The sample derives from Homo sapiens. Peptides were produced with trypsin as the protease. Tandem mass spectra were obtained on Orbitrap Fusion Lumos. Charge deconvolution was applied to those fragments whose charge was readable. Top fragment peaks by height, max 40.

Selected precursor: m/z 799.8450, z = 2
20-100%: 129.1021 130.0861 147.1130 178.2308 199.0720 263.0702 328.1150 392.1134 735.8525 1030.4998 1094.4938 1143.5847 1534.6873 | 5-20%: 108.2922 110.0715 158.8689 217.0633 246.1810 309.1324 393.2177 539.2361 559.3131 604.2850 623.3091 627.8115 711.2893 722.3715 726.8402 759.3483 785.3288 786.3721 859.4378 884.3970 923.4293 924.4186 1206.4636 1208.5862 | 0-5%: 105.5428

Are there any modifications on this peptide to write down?
Yes, the peptide carries oxidation on M1 and oxidation on M11.

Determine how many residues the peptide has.
A total of 13 residues.

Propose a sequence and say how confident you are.
M(ox)DEIGNHYTEM(ox)VK (prob. 0.99)

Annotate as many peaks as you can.
110.0715 [H immonium]; 129.1021 [y1-H2O]; 130.0861 [y1-NH3]; 147.1130 [y1]; 199.0720 [b2-CH4SO]; 246.1810 [y2]; 263.0702 [b2]; 309.1324 [int GNH]; 328.1150 [b3-CH4SO]; 392.1134 [b3]; 393.2177 [y3]; 539.2361 [y9-NH3++]; 559.3131 [y5-CH4SO]; 623.3091 [y5]; 722.3715 [y6-CH4SO]; 786.3721 [y6]; 859.4378 [y7-CH4SO]; 923.4293 [y7]; 1030.4998 [y9-CH4SO]; 1094.4938 [y9]; 1143.5847 [y10-CH4SO]; 1206.4636 [b10]

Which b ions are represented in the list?
b2, b3 and b10.

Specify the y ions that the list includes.
y1, y2, y3, y5, y6, y7 and y9.

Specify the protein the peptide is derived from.
Protein POF1B (POF1B, Q8WVV4), residues 453 to 465.

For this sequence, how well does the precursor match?
The expected m/z is 799.8449, making the error +0.1 ppm.